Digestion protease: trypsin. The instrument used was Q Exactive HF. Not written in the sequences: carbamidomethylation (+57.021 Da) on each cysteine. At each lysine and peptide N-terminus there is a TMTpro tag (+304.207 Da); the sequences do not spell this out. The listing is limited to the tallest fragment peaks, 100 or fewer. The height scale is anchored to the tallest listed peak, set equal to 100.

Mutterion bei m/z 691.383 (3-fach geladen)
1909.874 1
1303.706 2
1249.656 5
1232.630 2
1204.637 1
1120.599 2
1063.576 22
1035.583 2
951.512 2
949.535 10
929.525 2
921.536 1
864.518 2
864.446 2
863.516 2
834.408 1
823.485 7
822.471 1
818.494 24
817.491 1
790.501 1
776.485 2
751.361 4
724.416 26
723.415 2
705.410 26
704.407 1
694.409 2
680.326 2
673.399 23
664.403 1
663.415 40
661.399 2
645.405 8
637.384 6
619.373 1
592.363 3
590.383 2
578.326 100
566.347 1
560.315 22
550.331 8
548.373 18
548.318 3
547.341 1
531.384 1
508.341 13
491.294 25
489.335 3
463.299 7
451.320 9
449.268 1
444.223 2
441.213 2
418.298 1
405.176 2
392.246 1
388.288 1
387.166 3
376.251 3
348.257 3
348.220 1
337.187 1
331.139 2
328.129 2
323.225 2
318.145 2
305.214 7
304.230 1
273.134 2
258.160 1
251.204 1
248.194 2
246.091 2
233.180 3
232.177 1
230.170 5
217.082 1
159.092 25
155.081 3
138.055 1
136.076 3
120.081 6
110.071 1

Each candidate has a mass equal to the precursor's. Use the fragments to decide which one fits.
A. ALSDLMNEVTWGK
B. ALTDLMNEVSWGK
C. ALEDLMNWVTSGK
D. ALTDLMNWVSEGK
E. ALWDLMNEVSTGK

Selected: D, ALTDLMNWVSEGK.

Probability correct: 99%
Matched peaks: immonium W (159.092) | tag ion (305.214) | a1 (348.257) | b1 (376.251) | y1 (451.320) | b2 (489.335) | y2 (508.341) | b3 (590.383) | y3-H2O (619.373) | y3 (637.384) | b4 (705.410) | y4 (724.416) | a5 (790.501) | b5 (818.494) | y5 (823.485) | a6 (921.536) | b6 (949.535) | a7 (1035.583) | b7 (1063.576) | b8-NH3 (1232.630) | b8 (1249.656)